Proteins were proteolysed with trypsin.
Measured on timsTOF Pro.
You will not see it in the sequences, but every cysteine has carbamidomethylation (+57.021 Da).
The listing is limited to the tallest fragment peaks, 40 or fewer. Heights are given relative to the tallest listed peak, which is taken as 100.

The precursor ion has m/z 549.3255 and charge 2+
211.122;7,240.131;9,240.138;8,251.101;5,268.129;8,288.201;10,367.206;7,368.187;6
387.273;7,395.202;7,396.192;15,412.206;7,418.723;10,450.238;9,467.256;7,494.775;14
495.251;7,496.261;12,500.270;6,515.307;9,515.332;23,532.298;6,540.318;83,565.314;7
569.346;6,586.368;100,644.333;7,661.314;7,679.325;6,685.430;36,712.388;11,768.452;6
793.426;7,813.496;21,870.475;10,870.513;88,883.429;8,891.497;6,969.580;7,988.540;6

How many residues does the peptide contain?
10 residues.

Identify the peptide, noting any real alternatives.
QVGQVAQVLR
Certainty: near certain

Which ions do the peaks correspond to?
{"b3-NH3": 268.129, "y2": 288.201, "y3": 387.273, "b4-H2O": 395.202, "b4-NH3": 396.192, "b5-NH3": 495.251, "y4": 515.332, "p-H2O(2+)": 540.318, "b6-H2O": 565.314, "y5-NH3": 569.346, "y5": 586.368, "y6": 685.430, "b8-NH3": 793.426, "y7": 813.496, "y8": 870.513, "y9": 969.580}